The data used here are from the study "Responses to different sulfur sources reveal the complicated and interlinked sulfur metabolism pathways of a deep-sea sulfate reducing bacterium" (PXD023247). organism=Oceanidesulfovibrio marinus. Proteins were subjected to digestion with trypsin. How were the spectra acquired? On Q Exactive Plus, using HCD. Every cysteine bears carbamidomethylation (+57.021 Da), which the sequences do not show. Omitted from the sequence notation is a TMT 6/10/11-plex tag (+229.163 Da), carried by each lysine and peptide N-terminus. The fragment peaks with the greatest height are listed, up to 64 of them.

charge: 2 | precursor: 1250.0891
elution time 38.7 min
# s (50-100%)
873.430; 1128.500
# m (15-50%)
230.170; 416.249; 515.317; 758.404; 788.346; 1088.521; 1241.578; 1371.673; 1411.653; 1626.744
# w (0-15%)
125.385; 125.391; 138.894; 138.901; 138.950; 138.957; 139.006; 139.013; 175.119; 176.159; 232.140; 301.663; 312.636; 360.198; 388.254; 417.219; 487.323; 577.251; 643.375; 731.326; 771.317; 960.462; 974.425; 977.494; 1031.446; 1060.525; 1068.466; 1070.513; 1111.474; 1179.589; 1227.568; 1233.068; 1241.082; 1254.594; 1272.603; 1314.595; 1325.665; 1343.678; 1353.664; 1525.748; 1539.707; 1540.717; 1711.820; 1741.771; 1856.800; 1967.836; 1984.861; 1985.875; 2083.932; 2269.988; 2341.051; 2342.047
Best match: WVQDDSQPSVPGWGPGCGQGR
Assignment confidence: 99%
Other candidates: none in contention
Modifications: only the fixed ones; Mass error: +1.5 ppm; Matched intensity: 91%; From protein: Dinitrogenase iron-molybdenum cofactor biosynthesis domain-containing protein (DQK91_17265, A0A6P1ZC22); Species: Oceanidesulfovibrio marinus; Precursor neutral mass: 2498.164 Da
Fragment annotation: y1 175.119, intact tag 230.170, y2 232.140, y3 360.198, a1 388.254, b1 416.249, y4 417.219, a2 487.323, b2 515.317, y5 577.251, b3 643.375, y7 731.326, b4 758.404, y8-NH3 771.317, y8 788.346, b5 873.430, b6 960.462, y9 974.425, y10 1031.446, a7 1060.525, b7-H2O 1070.513, b7 1088.521, y11-NH3 1111.474, y11 1128.500, y12 1227.568, p-H2O²⁺ 1241.082, p-NH3²⁺ 1241.578, b9-H2O 1254.594, b9 1272.603, y13 1314.595, a10 1343.678, b10-H2O 1353.664, b10 1371.673, y14 1411.653, b12 1525.748, y15 1539.707, y15 isotope 1540.717, y16 1626.744, b13 1711.820, y17 1741.771, y18 1856.800, y19-NH3 1967.836, y19 1984.861, y19 isotope 1985.875, y20 2083.932